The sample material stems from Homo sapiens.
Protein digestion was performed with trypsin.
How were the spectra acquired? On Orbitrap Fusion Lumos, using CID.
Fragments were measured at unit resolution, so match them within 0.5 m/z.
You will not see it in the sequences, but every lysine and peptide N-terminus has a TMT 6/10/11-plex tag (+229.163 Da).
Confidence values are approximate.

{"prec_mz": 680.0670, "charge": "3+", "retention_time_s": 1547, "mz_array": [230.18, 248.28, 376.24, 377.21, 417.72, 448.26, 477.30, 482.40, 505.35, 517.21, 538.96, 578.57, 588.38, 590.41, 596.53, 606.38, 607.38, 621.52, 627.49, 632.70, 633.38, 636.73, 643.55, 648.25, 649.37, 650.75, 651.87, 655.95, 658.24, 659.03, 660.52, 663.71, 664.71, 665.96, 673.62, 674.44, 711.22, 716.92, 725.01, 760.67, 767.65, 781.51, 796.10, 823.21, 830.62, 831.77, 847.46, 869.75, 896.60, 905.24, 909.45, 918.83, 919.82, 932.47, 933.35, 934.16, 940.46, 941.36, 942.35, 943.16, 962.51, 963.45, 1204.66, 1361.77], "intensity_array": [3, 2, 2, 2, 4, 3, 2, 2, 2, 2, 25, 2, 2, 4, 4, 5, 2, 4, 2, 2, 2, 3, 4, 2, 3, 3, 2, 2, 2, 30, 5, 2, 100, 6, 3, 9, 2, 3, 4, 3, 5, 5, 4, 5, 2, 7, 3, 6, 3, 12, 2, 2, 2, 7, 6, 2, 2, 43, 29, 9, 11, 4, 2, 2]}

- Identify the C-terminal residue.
  The residue is lysine (K).

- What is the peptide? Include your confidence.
    AFAAQEDLEKTK (0.99)

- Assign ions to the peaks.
  y1 at 376.24, y2 at 477.30, y6++ at 596.53, y8++ at 725.01, y9++ at 760.67, y10++ at 796.10, y11++ at 869.75, b2 at 448.26, b4 at 590.41, b6 at 847.46, b7 at 962.51, b9 at 1204.66, b10++ at 781.51, parent-H2O+++ at 674.44, b7 13C at 963.45

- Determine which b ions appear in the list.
  b2, b4, b6, b7, b9 and b10.

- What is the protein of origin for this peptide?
  Radixin (RDX, P35241), residues 449 to 460.

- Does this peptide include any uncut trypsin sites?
  The peptide has 1, after K10.

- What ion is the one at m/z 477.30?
  The ion y2 accounts for m/z 477.30: the last 2 residues (TK), charge 1+.